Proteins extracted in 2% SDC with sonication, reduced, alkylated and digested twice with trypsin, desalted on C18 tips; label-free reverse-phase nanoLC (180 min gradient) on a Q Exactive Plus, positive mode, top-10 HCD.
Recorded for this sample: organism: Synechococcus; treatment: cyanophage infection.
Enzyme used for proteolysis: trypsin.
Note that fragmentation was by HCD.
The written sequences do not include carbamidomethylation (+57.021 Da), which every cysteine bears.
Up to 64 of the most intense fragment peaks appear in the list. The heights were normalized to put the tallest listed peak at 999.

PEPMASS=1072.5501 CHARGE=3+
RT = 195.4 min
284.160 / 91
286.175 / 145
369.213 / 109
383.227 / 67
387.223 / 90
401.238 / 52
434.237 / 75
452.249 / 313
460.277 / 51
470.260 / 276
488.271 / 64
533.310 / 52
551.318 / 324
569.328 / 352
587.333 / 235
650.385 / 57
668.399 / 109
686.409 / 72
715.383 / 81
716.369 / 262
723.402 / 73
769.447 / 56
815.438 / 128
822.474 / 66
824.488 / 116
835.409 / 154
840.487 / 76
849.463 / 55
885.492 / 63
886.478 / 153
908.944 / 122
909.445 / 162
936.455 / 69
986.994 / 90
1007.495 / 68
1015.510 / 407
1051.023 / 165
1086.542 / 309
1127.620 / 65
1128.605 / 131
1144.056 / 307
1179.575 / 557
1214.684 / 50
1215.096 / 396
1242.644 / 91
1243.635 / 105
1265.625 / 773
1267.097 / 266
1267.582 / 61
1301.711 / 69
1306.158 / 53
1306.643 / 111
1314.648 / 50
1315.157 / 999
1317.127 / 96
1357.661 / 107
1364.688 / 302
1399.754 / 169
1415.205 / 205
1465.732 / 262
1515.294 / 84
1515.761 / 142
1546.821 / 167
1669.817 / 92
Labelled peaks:
* 286.175 = b3
* 369.213 = b4-18
* 387.223 = b4
* 401.238 = VVTT internal
* 460.277 = a5
* 470.260 = b5-18
* 488.271 = b5
* 569.328 = b6-18
* 587.333 = b6
* 668.399 = b7-18
* 686.409 = b7
* 716.369 = y6
* 769.447 = b8-18
* 815.438 = y7
* 835.409 = y15^2
* 840.487 = b9-18
* 886.478 = y8
* 908.944 = y16^2
* 909.445 = y16^2 M+1
* 986.994 = b20^2
* 1015.510 = y9
* 1051.023 = y19^2
* 1086.542 = y20^2
* 1128.605 = y10
* 1144.056 = y21^2
* 1179.575 = y22^2
* 1215.096 = y23^2
* 1243.635 = b14
* 1265.625 = y24^2
* 1306.158 = b26-18^2
* 1306.643 = b26-17^2
* 1315.157 = b26^2
* 1357.661 = y12
* 1364.688 = y26^2
* 1399.754 = b15
* 1415.205 = y27^2
* 1465.732 = y28^2
* 1546.821 = b16
* 1669.817 = y15
Ranked matches:
* SVVTTVVTAADAAGRFPSQNDLEAVQ(deam)GNIQR | 40%
* SVVTTVVTAADAAGRFPSQNDLEAVQGN(deam)IQR | 35%
* SVVTTVVTAADAAGRFPSQNDLEAVQGNIQ(deam)R | 20%
Precursor neutral mass: 3214.628 Da